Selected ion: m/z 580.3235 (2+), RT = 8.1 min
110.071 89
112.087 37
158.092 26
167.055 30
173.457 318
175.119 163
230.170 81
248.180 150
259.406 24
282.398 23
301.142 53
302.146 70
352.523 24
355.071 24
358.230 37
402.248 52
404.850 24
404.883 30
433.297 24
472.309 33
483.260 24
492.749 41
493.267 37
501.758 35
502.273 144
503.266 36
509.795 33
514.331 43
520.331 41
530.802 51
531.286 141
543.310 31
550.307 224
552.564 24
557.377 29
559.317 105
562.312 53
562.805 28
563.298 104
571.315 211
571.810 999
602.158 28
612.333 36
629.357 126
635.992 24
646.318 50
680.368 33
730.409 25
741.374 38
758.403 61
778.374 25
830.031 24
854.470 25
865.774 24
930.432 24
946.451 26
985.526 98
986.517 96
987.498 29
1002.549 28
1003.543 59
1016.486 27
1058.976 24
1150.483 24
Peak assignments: p-NH3^2+ = 571.810, p-H2O^2+ = 571.315, y1 = 175.119, y4 = 531.286, b3 = 629.357, b6 = 985.526, whole tag = 230.170, b4 = 758.403, y3 = 402.248, y5 = 646.318, b2 = 514.331, b4-NH3 = 741.374, b1 = 358.230, b6^2+ = 493.267, imm R-NH3 = 112.087, b3-NH3 = 612.333, y1-NH3 = 158.092, b5-NH3 = 854.470, a4 = 730.409
Top candidate: (+229.16)-QRDELNR
Conf.: strong, 95%
Mods: a TMT 6/10/11-plex tag on the N-terminus; Precursor error: +1.4 ppm; Cleavages seen: 5 of 6; Protein's organism: Homo sapiens; Neutral mass: 1158.632 Da

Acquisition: The biological material was derived from Homo sapiens. The sample: material: sperm from semen; clinical group: normal. The peptides come from proteins digested with trypsin. The spectra come from Orbitrap Fusion, and fragmentation was by HCD.